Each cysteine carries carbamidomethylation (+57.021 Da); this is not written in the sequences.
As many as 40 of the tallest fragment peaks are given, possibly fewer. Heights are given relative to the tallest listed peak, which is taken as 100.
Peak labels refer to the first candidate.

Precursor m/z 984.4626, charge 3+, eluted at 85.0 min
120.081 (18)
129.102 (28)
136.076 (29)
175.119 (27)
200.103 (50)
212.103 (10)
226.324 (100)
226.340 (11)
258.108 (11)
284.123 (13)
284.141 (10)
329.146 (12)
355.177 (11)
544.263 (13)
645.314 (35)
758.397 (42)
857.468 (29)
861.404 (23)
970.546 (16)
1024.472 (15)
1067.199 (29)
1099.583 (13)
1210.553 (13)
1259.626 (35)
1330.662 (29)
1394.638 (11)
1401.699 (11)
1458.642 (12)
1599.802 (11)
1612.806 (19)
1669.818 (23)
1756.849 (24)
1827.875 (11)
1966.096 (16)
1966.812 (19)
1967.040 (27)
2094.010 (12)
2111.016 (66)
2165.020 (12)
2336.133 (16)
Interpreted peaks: 175.119 is y1 +R | 544.263 is y4 +TMH | 645.314 is y5 +T | 758.397 is y6 +L | 857.468 is y7 +V | 970.546 is y8 +L | 1099.583 is y9 +E | 1259.626 is y10 +C | 1330.662 is y11 +A | 1401.699 is y12 +A | 1612.806 is y14 +PN | 1669.818 is y15 +G | 1756.849 is y16 +S | 1827.875 is y17 +A | 2111.016 is y19 +PW | 2336.133 is y22 +GPA | 200.103 is b2 +AQ | 329.146 is b3 +E | 2094.010 is y19-NH3 | 2165.020 is y20-NH3 | 212.103 is int PN | 258.108 is int QE | 284.141 is int PW | 355.177 is int APW
Possible peptides:
1. AQETDAGPAPWASGPNAACELVLTTMHR (0.99)
Modifications: only the fixed ones
Monoisotopic mass: 2950.3702 Da
Matched intensity: 59%
Cleavages seen: 18 of 27
Species: Rattus norvegicus
Observed mass: 2950.366 Da

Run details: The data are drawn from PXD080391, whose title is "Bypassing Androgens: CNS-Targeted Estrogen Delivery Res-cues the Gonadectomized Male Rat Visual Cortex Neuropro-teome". Species of origin: Rattus norvegicus. Recorded for this sample: strain: Brown Norway; material: visual cortex; treatment: orchiectomy. Proteolytic enzyme: trypsin. Instrument | Orbitrap Exploris 480.